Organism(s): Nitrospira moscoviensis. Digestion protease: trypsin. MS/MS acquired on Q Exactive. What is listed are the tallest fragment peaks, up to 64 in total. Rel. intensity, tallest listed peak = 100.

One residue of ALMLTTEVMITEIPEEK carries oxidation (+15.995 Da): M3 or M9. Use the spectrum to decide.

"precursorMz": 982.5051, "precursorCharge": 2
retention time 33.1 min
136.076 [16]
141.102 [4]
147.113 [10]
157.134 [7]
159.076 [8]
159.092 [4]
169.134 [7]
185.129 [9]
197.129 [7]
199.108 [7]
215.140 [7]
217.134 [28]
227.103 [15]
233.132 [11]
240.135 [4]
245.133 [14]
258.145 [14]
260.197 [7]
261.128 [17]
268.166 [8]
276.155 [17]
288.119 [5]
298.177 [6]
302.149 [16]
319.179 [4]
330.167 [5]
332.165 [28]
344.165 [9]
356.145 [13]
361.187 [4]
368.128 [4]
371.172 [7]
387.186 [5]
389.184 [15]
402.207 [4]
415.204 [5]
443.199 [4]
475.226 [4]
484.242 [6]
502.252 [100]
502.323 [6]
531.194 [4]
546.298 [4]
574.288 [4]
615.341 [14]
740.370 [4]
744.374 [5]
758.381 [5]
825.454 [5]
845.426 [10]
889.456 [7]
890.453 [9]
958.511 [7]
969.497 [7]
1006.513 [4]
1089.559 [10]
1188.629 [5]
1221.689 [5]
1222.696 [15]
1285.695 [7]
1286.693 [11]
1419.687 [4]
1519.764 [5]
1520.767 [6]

The modified site is M3, giving ALM(+15.99)LTTEVMITEIPEEK. What is seen for b3 at 332.165, y9 at 1089.559 and y13 at 1519.764 fits M3 and does not fit M9.

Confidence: 99%
Ions assigned:
147.113: y1
276.155: y2
502.252: y4
615.341: y5
744.374: y6
845.426: y7
958.511: y8
1089.559: y9
1188.629: y10
1519.764: y13
890.453: y15(2+)
185.129: b2
332.165: b3
546.298: b5
1006.513: b9
258.145: y2-H2O
387.186: y3-H2O
484.242: y4-H2O
268.166: b3-CH4SO
758.381: b7-H2O
157.134: a2
197.129: internal LT-H2O
199.108: internal PE-CO
215.140: internal LT
227.103: internal PE
233.132: internal LM(+15.99)-CO
245.133: internal MI
261.128: internal LM(+15.99)
330.167: internal TEV
356.145: internal PEE
475.226: internal MITE
1520.767: y13 M+1